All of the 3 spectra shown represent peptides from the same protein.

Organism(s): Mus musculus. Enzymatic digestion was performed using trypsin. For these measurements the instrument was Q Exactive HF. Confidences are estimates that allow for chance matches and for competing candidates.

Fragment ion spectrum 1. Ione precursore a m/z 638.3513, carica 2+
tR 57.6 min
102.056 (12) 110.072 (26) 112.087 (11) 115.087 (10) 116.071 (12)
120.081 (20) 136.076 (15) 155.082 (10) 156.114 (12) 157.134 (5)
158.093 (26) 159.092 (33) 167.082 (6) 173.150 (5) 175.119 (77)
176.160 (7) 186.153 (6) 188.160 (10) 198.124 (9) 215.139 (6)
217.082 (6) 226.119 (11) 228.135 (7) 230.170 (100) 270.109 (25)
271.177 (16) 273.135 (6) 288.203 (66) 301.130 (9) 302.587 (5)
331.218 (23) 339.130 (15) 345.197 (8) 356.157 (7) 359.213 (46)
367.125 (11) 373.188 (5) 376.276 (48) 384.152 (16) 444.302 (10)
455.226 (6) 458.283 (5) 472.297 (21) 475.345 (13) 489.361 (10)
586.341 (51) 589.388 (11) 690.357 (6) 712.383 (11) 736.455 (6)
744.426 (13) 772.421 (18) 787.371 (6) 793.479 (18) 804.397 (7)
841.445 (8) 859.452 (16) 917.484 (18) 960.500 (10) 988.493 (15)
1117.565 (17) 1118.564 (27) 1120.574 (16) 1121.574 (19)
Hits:
  (+229.16)-ELNWSELR, 0.99
Interpreted peaks: 175.12 (y1), 288.20 (y2), 690.36 (y5), 804.40 (y6), 917.48 (y7), 359.21 (b1), 472.30 (b2), 586.34 (b3), 772.42 (b4), 859.45 (b5), 988.49 (b6), 158.09 (y1-NH3), 271.18 (y2-NH3), 787.37 (y6-NH3), 841.45 (b5-H2O), 331.22 (a1), 444.30 (a2), 744.43 (a4), 960.50 (a6), 217.08 (int. SE), 228.14 (int. LN), 273.14 (int. NW-CO), 301.13 (int. NW), 102.06 (imm(E)), 112.09 (imm(R-NH3)), 159.09 (imm(W)), 230.17 (whole tag)

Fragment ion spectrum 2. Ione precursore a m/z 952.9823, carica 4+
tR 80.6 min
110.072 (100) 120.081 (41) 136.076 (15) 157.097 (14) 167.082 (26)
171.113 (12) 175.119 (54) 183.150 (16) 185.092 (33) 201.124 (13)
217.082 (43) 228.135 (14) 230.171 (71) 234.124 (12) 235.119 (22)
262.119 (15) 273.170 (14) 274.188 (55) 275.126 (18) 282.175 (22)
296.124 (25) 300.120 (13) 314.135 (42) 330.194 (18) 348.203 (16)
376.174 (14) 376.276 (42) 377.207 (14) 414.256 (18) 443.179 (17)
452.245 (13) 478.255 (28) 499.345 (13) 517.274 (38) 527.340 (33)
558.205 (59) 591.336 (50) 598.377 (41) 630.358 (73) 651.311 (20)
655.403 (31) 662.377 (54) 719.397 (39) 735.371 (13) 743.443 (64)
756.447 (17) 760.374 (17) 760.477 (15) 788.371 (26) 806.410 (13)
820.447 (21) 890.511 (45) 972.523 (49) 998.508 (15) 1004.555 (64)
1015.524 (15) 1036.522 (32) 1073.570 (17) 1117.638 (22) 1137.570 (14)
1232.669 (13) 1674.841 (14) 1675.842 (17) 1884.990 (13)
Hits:
  (+229.16)-M(+15.99)TIAGTTDTPTDVTHHPIPSEEDINFILNEVR, 0.99
Interpreted peaks: 175.12 (y1), 274.19 (y2), 517.27 (y4), 630.36 (y5), 743.44 (y6), 890.51 (y7), 1004.56 (y8), 1117.64 (y9), 1232.67 (y10), 1674.84 (y14), 1884.99 (y16), 377.21 (b1), 478.26 (b2), 591.34 (b3), 662.38 (b4), 719.40 (b5), 820.45 (b6), 1036.52 (b8), 1137.57 (b9), 414.26 (b2-CH4SO), 527.34 (b3-CH4SO), 598.38 (b4-CH4SO), 655.40 (b5-CH4SO), 756.45 (b6-CH4SO), 972.52 (b8-CH4SO), 1073.57 (b9-CH4SO), 157.10 (int. PS-CO), 167.08 (int. PS-H2O), 185.09 (int. PS), 201.12 (int. VT), 217.08 (int. TD), 228.14 (int. IN), 234.12 (int. NF-CO), 235.12 (int. HP), 262.12 (int. NF), 275.13 (int. HH), 296.12 (int. DTP-H2O), 314.14 (int. DTP), 348.20 (int. HPI), 376.17 (int. THH), 443.18 (int. PSEE), 558.21 (int. PSEED), 651.31 (int. PTDVTH), 110.07 (imm(H)), 120.08 (imm(F)), 230.17 (whole tag), 1675.84 (y14 13C)

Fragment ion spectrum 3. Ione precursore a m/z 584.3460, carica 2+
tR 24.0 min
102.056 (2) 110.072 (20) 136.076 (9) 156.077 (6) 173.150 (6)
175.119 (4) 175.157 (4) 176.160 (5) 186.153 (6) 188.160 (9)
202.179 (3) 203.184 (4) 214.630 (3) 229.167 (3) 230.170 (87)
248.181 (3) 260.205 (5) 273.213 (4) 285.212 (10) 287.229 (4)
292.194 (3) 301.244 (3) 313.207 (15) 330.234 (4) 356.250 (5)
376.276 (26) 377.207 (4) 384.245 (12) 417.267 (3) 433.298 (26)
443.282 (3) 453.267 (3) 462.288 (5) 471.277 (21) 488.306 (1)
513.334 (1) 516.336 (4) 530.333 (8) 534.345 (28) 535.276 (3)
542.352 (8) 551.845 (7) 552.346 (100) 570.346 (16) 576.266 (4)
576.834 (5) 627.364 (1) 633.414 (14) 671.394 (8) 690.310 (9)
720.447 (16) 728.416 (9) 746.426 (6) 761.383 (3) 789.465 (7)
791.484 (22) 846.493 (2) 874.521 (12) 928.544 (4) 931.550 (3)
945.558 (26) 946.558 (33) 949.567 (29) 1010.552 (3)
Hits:
  (+229.16)-M(+15.99)ASVTGK(+229.16), 0.99
Interpreted peaks: 376.28 (y1), 433.30 (y2), 534.35 (y3), 633.41 (y4), 720.45 (y5), 791.48 (y6), 377.21 (b1), 535.28 (b3), 516.34 (y3-H2O), 384.25 (b2-CH4SO), 471.28 (b3-CH4SO), 570.35 (b4-CH4SO), 671.39 (b5-CH4SO), 728.42 (b6-CH4SO), 552.35 (precursor-CH4SO 2+), 230.17 (whole tag)

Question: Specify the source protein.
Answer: Glycerol-3-phosphate dehydrogenase, mitochondrial (Gpd2, Q64521).

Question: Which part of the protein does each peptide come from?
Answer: MTIAGTTDTPTDVTHHPIPSEEDINFILNEVR (349-380), MASVTGK (511-517), ELNWSELR (580-587).

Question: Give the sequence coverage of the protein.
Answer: The peptides cover 47 of the 727 residues, i.e. 6%.